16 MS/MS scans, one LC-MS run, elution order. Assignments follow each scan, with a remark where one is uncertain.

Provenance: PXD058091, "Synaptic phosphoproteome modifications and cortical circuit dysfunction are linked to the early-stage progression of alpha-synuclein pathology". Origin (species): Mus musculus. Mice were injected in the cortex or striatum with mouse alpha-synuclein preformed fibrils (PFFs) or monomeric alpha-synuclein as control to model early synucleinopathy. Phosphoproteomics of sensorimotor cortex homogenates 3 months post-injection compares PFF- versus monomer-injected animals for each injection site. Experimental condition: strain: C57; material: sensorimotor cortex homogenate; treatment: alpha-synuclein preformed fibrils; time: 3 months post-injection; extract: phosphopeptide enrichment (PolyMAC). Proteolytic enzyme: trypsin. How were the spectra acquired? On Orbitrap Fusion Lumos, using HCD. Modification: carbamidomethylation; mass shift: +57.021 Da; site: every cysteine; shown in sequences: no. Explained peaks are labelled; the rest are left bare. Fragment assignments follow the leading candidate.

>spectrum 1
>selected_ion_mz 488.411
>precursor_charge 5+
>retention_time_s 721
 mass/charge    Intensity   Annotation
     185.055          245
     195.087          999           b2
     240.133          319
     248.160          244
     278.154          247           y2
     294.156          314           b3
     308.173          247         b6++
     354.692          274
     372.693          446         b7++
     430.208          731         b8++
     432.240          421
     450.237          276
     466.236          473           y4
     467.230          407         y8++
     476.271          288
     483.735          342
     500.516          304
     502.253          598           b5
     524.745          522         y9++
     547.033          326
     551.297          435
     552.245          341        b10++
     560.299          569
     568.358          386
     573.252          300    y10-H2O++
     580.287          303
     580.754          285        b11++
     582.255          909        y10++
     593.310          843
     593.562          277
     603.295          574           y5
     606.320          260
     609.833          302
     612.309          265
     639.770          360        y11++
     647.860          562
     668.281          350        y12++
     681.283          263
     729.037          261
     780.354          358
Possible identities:
1) GHVAHLEDDEGDDDDSKHSTMK | 0.99
Calculated mass: 2437.0088 Da | From protein: Mitogen-activated protein kinase kinase kinase kinase 3 (Map4k3, Q99JP0) | Species: Mus musculus | Precursor neutral mass: 2437.019 Da

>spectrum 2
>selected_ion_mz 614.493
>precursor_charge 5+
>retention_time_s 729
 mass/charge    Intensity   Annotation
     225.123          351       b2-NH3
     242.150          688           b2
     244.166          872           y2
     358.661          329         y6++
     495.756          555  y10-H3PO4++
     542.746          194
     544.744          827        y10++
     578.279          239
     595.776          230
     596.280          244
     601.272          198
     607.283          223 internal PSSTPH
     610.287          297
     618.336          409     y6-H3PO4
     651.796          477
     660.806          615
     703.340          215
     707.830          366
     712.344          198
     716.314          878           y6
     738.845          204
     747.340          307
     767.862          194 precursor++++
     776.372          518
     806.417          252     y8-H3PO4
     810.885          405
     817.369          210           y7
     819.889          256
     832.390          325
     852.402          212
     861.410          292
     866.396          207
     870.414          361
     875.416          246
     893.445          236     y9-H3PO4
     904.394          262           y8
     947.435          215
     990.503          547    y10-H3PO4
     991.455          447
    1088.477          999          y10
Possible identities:
1) LQSGETAKEEKHPASAQSTPSSTPHAS[Phospho]PK | 0.90
Calculated mass: 3067.4248 Da | Precursor neutral mass: 3067.429 Da

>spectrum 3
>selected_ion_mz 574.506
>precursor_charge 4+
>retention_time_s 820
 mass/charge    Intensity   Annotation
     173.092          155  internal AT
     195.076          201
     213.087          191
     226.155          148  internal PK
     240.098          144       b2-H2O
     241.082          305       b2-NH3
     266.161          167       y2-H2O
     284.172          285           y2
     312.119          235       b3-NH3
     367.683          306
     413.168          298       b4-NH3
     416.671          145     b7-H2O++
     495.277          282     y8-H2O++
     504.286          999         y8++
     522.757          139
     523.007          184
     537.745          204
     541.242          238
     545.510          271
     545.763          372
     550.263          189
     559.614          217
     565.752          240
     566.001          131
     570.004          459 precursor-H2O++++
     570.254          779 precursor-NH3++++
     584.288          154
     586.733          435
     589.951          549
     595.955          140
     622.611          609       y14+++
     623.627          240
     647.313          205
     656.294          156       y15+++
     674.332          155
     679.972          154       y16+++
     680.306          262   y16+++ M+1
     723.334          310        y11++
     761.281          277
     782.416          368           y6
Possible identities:
1) QEATPRS[Phospho]PCT[Phospho]PKEQQLHK | 0.65
2) QEAT[Phospho]PRS[Phospho]PCTPKEQQLHK | 0.15
3) QEAT[Phospho]PRSPCT[Phospho]PKEQQLHK | 0.10
These differ only in where the modification sits.
From protein: Microtubule-associated protein 1A (Map1a, Q9QYR6) | Species: Mus musculus | Precursor neutral mass: 2293.995 Da

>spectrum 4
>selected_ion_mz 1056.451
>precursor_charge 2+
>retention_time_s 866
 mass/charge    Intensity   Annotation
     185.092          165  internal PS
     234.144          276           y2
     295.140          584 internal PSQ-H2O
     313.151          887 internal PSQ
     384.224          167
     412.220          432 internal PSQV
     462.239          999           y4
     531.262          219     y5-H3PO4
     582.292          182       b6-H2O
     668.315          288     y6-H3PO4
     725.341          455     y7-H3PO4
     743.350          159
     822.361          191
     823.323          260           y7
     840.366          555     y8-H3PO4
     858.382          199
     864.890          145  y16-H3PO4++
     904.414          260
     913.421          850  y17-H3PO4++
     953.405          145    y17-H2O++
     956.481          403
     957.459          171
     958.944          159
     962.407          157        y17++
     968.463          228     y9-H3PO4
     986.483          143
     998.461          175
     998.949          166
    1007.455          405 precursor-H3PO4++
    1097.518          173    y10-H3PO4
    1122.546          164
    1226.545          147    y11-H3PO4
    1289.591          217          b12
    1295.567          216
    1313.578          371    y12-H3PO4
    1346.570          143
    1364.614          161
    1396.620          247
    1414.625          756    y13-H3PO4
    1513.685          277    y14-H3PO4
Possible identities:
1) STPSQVTSEEKDGHS[Phospho]PMSK | 0.99
Calculated mass: 2110.8878 Da | From protein: Microtubule-associated protein 1A (Map1a, Q9QYR6) | Species: Mus musculus | Precursor neutral mass: 2110.887 Da

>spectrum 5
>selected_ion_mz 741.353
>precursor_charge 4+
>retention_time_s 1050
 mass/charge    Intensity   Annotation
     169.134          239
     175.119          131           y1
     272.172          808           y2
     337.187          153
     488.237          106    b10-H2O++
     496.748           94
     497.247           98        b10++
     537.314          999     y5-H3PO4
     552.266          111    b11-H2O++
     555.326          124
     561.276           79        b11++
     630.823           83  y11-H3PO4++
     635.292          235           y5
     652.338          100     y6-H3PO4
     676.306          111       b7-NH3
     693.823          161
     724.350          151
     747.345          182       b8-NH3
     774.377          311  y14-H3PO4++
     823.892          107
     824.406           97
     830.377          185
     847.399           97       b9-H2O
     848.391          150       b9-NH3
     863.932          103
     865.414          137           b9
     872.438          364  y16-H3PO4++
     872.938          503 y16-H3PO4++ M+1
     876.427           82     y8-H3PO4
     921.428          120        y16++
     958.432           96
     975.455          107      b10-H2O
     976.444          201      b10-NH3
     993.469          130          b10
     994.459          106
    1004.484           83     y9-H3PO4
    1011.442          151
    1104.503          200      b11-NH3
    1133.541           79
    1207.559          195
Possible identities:
1) QGPVSHSATQQPVTADKQQSHDPVS[Phospho]PR | 0.90
Calculated mass: 2961.3730 Da | From protein: WW domain-containing adapter protein with coiled-coil (Wac, Q924H7) | Species: Mus musculus | Precursor neutral mass: 2961.383 Da

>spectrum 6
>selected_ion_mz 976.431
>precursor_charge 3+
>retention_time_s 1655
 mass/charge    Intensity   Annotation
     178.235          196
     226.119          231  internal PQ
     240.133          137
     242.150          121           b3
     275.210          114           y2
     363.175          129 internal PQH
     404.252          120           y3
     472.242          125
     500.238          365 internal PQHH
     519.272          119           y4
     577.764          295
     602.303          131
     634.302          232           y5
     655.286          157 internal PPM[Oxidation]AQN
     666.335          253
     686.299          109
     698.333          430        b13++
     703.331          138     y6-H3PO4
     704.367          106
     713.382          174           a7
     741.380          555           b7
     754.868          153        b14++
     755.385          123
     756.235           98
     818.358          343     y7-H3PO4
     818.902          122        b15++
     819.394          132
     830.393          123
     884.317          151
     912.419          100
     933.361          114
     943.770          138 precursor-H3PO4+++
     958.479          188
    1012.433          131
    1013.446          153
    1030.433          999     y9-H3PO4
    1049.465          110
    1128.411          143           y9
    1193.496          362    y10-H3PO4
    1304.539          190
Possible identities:
1) AGIPQHHPPM[Oxidation]AQNLQYPDDS[Phospho]DDEKK | 0.99
Calculated mass: 2926.2593 Da | From protein: Nectin-1 (Nectin1, Q9JKF6) | Species: Mus musculus | Precursor neutral mass: 2926.271 Da

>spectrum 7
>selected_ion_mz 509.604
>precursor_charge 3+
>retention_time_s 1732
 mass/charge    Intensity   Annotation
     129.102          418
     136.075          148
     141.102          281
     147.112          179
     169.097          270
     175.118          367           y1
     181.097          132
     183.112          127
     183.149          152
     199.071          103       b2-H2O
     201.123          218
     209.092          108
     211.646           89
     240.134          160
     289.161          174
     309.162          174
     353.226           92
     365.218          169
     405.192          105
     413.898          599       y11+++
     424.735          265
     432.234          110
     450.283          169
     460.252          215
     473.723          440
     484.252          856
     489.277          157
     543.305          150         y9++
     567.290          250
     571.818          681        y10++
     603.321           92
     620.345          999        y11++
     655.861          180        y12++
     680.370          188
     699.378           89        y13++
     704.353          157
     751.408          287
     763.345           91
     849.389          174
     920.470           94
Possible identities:
1) ESAPGALREEALQR | 0.90
Calculated mass: 1525.7849 Da | From protein: Glutathione hydrolase 7 (Ggt7, Q99JP7) | Species: Mus musculus | Precursor neutral mass: 1525.790 Da

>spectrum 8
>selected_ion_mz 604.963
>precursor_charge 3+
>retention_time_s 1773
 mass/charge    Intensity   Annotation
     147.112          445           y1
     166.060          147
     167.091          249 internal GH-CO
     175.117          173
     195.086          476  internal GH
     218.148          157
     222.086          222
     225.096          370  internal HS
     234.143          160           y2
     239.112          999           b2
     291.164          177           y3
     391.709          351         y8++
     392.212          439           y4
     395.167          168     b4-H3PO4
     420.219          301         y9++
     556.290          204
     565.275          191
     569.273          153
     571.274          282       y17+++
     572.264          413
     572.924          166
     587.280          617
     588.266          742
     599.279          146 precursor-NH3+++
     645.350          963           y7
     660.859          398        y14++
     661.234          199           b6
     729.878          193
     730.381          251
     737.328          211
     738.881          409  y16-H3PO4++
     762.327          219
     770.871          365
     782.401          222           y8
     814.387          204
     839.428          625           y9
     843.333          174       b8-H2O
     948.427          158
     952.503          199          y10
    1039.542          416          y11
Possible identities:
1) THSS[Phospho]PALSLGHGPVTGSK | 0.80
2) THS[Phospho]SPALSLGHGPVTGSK | 0.20
These differ only in where the modification sits.
From protein: PH and SEC7 domain-containing protein 2 (Psd2, Q6P1I6) | Species: Mus musculus | Precursor neutral mass: 1811.867 Da

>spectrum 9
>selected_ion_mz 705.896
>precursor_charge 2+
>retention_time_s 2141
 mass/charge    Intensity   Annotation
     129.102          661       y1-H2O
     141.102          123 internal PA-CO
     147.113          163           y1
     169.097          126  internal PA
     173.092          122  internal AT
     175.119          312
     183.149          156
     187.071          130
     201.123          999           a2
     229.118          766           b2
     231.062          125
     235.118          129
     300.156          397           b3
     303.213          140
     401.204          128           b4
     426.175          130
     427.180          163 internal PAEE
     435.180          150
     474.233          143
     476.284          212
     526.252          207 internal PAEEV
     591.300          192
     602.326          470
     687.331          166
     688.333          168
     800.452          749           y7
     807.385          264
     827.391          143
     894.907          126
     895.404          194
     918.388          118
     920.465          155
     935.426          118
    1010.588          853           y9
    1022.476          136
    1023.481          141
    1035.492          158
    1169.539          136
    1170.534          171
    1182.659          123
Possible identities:
1) DIATPIPAEEVKK | 0.90
Calculated mass: 1409.7766 Da | From protein: Calcium-dependent secretion activator 2 (Cadps2, Q8BYR5) | Species: Mus musculus | Precursor neutral mass: 1409.777 Da

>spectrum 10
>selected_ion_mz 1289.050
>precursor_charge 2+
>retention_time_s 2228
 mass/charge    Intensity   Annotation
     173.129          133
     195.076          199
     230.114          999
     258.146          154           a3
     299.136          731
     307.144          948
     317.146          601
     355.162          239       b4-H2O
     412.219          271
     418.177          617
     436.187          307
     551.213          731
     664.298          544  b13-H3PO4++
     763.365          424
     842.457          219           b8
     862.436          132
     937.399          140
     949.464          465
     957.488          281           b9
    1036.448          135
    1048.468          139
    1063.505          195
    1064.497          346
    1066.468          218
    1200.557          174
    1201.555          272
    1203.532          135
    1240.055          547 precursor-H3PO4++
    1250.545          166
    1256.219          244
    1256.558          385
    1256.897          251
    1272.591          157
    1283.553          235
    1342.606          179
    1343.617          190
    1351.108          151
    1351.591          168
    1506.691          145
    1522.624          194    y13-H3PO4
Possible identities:
1) ADVSVEKLDGES[Phospho]DKEQFDDDQK | 0.60
Precursor neutral mass: 2576.085 Da

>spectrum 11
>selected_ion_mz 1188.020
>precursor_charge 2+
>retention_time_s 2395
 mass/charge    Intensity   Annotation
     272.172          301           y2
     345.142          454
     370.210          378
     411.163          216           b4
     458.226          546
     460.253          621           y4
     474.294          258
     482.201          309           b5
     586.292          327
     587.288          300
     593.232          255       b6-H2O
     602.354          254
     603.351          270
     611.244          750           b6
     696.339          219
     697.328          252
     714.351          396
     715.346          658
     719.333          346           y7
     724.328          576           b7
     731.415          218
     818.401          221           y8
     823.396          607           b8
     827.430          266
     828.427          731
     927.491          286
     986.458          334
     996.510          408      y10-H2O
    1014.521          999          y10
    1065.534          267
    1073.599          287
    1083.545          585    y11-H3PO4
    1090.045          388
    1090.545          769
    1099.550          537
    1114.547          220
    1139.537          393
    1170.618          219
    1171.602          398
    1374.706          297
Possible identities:
1) TDHGAEIVY[Phospho]KS[Phospho]PVVSGDTSPR | 0.95
Calculated mass: 2374.0243 Da | From protein: Microtubule-associated protein tau (Mapt, P10637) | Species: Mus musculus | Precursor neutral mass: 2374.025 Da

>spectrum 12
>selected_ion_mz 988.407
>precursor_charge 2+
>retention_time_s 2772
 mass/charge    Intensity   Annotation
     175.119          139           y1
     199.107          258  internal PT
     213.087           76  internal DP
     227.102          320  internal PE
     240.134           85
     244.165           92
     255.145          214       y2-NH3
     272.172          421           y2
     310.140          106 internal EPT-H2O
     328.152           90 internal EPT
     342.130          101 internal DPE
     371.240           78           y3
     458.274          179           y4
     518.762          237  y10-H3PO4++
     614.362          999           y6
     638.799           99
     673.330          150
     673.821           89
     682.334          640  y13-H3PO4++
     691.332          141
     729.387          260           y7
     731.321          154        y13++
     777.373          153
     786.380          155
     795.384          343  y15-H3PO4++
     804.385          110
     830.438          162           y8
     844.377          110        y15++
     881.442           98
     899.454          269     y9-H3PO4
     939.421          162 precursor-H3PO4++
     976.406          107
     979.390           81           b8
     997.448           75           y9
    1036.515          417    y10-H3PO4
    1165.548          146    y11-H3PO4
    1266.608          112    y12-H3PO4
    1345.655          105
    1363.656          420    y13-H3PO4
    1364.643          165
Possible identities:
1) [Acetyl]-MDPEPTEHS[Phospho]TDGVSVPR | 0.98
Calculated mass: 1974.8030 Da | From protein: Isoform 2 of Amino acid transporter heavy chain SLC3A2 (Slc3a2, P10852-2) | Species: Mus musculus | Precursor neutral mass: 1974.799 Da

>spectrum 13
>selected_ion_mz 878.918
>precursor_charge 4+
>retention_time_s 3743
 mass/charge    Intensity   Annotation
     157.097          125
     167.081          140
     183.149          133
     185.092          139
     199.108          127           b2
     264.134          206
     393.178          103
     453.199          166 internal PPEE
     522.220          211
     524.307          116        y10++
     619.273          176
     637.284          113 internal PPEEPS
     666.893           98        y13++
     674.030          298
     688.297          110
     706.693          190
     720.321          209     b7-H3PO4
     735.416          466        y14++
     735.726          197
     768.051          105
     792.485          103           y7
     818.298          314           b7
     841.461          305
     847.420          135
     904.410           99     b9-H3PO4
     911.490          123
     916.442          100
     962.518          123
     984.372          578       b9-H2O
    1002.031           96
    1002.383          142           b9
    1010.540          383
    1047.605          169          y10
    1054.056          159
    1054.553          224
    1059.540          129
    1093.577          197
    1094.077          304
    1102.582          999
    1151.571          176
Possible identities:
1) TPS[Phospho]PPEEPSPLPSPTAS[Phospho]PNHTLAPASPAPVRPR | 0.25
2) TPS[Phospho]PPEEPSPLPS[Phospho]PTASPNHTLAPASPAPVRPR | 0.20
These differ only in where the modification sits.
Precursor neutral mass: 3511.643 Da

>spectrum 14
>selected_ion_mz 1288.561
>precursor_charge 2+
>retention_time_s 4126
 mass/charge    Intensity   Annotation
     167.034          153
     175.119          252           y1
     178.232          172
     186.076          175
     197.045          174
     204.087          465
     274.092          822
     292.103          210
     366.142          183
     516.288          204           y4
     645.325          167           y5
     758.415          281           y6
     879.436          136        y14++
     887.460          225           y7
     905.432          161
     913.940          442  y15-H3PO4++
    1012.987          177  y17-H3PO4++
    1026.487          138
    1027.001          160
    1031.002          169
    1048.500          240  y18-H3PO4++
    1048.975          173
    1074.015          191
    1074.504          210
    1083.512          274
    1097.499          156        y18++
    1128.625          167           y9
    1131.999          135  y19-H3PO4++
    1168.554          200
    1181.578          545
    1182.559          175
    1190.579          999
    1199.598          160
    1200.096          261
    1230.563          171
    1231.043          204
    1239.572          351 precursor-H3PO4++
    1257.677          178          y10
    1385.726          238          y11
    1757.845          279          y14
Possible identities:
1) SKS[Phospho]APTS[Phospho]PCDQELKELENNIR | 0.60
2) S[Phospho]KSAPTS[Phospho]PCDQELKELENNIR | 0.30
These differ only in where the modification sits.
From protein: Protein kinase C epsilon type (Prkce, P16054) | Species: Mus musculus | Precursor neutral mass: 2575.107 Da

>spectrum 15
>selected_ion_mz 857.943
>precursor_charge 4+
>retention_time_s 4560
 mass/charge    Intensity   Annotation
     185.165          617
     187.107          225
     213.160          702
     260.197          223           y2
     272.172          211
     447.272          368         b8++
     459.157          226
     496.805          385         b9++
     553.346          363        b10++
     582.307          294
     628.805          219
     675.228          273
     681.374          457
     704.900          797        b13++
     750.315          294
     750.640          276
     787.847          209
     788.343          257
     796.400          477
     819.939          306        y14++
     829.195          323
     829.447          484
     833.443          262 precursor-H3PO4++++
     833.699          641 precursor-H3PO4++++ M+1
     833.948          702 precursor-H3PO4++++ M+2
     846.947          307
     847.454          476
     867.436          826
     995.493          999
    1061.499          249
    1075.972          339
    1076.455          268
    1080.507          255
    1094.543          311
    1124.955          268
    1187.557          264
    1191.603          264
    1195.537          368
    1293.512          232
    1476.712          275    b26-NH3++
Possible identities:
1) RRPTPATLVLTSDQSS[Phospho]PEIDEDRIPNSLLK | 0.45
2) RRPTPATLVLTSDQS[Phospho]SPEIDEDRIPNSLLK | 0.10
These differ only in where the modification sits.
Precursor neutral mass: 3427.743 Da

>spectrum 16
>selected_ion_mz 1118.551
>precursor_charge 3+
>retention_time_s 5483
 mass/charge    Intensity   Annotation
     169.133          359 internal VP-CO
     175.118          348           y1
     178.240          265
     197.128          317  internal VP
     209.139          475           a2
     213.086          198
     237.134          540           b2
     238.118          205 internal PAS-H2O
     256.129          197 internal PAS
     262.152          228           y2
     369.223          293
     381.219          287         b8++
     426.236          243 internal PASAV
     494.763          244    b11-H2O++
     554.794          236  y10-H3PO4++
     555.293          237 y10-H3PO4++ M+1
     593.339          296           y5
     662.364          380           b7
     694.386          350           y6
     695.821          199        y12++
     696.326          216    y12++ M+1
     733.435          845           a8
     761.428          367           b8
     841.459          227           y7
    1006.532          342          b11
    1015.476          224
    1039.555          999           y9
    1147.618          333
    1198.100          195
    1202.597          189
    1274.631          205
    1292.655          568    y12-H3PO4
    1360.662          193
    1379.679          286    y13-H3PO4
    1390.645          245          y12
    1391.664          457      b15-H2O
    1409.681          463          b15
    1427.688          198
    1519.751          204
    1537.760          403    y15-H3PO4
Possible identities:
1) HVPASAVVSSAMNSAPVLGTSPSS[Phospho]PTFTFALSR | 0.85
2) HVPASAVVSSAMNSAPVLGTSPS[Phospho]SPTFTFALSR | 0.05
These differ only in where the modification sits.
Calculated mass: 3352.6163 Da | From protein: Rho GTPase-activating protein 23 (Arhgap23, Q69ZH9) | Species: Mus musculus | Precursor neutral mass: 3352.631 Da